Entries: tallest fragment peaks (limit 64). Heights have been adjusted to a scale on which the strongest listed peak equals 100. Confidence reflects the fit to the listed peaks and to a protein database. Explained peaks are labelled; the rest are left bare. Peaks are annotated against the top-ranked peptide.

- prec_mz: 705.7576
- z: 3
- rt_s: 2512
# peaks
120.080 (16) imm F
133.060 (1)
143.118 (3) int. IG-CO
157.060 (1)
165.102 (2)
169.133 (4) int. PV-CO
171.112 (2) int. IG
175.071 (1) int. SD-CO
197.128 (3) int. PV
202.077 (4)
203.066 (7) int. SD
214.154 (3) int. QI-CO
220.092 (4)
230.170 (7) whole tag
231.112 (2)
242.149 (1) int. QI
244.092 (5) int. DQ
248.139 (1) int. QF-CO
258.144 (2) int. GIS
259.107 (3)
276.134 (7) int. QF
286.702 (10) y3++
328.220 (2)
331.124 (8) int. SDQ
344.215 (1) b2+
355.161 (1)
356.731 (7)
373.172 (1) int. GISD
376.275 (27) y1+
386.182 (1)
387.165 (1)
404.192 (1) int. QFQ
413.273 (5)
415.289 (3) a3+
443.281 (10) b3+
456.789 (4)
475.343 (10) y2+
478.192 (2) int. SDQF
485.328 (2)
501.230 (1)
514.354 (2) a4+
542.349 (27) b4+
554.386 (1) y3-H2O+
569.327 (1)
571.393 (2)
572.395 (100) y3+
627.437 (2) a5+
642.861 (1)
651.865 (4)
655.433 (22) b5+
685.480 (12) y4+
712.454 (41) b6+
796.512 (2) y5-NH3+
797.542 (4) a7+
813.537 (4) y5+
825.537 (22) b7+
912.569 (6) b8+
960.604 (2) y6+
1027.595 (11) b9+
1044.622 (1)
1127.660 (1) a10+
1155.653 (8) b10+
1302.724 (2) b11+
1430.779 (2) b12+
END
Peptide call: [TMT6plex]-GGVVIGISDQFQIPVK[TMT6plex] 0.99
Formula: C92[13C]8H165N21[15N]2O26 | Bond coverage: 14 of 15 | Stretches of unproven order: G1-G2

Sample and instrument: organism=Chryseobacterium sp. P567. The sample: strain: WX1; material: cells; time: 24 h; medium: doxycycline degradation medium. The protease used was trypsin. Acquisition details: instrument Orbitrap Exploris 480, fragmentation HCD.